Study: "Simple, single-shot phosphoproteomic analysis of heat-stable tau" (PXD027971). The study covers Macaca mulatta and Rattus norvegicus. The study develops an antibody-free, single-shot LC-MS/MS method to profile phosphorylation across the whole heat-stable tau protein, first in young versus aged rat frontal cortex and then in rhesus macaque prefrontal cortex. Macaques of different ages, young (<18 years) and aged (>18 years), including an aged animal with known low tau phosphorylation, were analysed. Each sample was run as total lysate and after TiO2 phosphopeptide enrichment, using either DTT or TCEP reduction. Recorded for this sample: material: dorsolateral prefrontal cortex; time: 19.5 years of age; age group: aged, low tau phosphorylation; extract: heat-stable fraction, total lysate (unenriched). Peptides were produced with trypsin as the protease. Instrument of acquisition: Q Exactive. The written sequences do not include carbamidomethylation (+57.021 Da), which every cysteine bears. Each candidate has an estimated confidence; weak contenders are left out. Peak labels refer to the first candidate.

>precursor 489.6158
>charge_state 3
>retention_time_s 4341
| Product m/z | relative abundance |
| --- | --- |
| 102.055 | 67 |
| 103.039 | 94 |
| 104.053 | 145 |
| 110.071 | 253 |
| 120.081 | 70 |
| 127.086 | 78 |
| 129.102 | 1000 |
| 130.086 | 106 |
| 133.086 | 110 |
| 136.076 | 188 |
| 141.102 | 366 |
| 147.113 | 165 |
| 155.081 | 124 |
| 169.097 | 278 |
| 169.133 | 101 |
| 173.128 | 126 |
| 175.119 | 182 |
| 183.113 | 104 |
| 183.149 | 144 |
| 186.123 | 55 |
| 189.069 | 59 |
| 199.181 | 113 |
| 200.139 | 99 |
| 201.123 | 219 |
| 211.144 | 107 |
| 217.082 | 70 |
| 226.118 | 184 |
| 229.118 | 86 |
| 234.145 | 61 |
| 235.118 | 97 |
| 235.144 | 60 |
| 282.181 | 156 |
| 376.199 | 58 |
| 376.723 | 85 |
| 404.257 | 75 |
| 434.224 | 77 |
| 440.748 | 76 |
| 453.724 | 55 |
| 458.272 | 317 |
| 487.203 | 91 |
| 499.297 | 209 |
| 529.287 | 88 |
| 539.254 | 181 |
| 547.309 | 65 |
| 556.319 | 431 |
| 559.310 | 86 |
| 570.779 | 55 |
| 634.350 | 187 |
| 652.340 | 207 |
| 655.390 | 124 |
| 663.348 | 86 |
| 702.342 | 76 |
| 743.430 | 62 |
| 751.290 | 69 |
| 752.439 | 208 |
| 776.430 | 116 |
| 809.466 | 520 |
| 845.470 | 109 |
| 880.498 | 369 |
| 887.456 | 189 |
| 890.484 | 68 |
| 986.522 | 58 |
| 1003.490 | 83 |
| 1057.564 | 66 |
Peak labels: y1 175.119 | y4 458.272 | y6 702.342 | y8 887.456 | y9 986.522 | y10 1057.564 | y10(2+) 529.287 | y12(2+) 634.350 | b2 200.139 | b2-NH3 183.113 | b6-NH3(2+) 282.181 | imm E 102.055
Match: AKPLAVGKEDPVSR
How sure: 0.99
Runners-up: none close
Chemical formula: C64H111N19O20; Bonds covered: 7 of 13; Protein match: G protein-regulated inducer of neurite outgrowth 1 (GPRIN1, H9FPJ5); Protein positions: 542-555; Protein's organism: Macaca mulatta; Neutral mass: 1465.826 Da